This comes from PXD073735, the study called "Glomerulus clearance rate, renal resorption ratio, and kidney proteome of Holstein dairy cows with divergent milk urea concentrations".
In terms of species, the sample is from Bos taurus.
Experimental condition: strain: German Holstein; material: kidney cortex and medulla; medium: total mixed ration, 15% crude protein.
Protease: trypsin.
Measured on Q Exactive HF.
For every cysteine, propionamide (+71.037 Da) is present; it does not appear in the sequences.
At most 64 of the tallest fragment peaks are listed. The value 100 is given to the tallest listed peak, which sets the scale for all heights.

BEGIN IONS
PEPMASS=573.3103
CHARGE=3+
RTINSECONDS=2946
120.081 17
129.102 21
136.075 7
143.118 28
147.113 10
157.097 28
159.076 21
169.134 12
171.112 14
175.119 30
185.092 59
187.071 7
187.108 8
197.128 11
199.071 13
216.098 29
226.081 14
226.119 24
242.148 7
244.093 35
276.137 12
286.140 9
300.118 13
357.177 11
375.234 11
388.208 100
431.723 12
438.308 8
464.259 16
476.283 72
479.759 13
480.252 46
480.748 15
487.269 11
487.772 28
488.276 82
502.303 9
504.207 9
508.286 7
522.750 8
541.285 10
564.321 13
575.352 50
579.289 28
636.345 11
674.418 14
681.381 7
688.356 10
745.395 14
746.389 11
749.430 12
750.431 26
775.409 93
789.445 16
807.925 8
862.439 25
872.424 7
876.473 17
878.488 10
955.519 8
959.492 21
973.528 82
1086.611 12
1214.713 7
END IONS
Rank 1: NELM(ox)KLPSDVVTTVR
Confidence: 99%
Runners-up: none found
Chemical formula: C73H128N20O25S
Precursor mass error: +0.6 ppm
Explained intensity: 34%
Protein: Ornithine aminotransferase, mitochondrial (OAT, Q3ZCF5)
Location: 358-372
Measured neutral mass: 1716.909 Da
Order taken from the database: N1-E2, T13-V14
Fragment matches:
175.119 → y1
216.098 → a2
226.081 → b2-H2O
244.093 → b2
300.118 → int(PSD)
357.177 → b3
375.234 → y3
476.283 → y4
487.269 → y9 2+
502.303 → int(LM(ox)KL)
504.207 → b4
522.750 → b9 2+
575.352 → y5
674.418 → y6
681.381 → y12 2+
745.395 → b6
789.445 → y7
876.473 → y8
955.519 → y9-H2O
973.528 → y9
1086.611 → y10
1214.713 → y11
Apparently also in the isolation window: DAPSPVDAAFR, charge 2, m/z 573.28; its peaks: b2 187.071, y4 464.259, y5 579.289, y7 775.409, y8 862.439, y9 959.492